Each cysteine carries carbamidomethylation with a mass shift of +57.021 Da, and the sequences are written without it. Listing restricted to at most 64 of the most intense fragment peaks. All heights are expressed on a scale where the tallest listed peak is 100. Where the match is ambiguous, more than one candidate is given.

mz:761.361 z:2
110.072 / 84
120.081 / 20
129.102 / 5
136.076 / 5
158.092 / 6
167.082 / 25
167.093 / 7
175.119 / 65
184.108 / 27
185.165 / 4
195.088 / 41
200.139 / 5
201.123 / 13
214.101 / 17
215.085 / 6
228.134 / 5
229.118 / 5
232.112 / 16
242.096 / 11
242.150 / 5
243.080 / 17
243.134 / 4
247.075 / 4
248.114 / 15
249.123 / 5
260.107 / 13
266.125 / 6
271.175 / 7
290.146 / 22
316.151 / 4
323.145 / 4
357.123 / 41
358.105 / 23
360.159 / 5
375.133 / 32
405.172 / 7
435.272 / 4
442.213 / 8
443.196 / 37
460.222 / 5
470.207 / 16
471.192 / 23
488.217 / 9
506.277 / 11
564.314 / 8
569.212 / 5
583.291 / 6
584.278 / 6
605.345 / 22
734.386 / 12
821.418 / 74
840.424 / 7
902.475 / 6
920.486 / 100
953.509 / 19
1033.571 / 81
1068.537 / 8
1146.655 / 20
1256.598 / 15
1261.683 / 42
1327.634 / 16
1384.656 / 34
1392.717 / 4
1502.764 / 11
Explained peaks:
- 110.07: immonium H
- 120.08: immonium F
- 158.09: y1-NH3
- 167.09: a2
- 175.12: y1
- 195.09: b2
- 248.11: b3-H2O
- 260.11: internal AGM
- 266.13: b3
- 323.15: b4
- 360.16: internal MDL
- 375.13: internal AGMD
- 564.31: y4
- 569.21: b6
- 840.42: y6
- 953.51: y7
- 1068.54: y8
- 1256.60: y10
- 1327.63: y11
- 1384.66: y12
Sequences that fit:
- HGAGMDLFEFIER (prob. 0.99)
Formula: C68H100N18O20S
Calculated mass: 1520.7082 Da
Share of listed intensity explained: 35%

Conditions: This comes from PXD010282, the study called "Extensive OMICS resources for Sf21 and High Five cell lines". Species listed for the study: Spodoptera frugiperda and Trichoplusia ni. Experimental condition: strain: Sf21; material: cells; extract: tryptic peptides, high pH reversed-phase prefractionated; method: MaxQuant Andromeda peak list, HCD FTMS. The protease used was trypsin. The peak lists were processed by MaxQuant, which moves fragments of known charge to their 1+ m/z.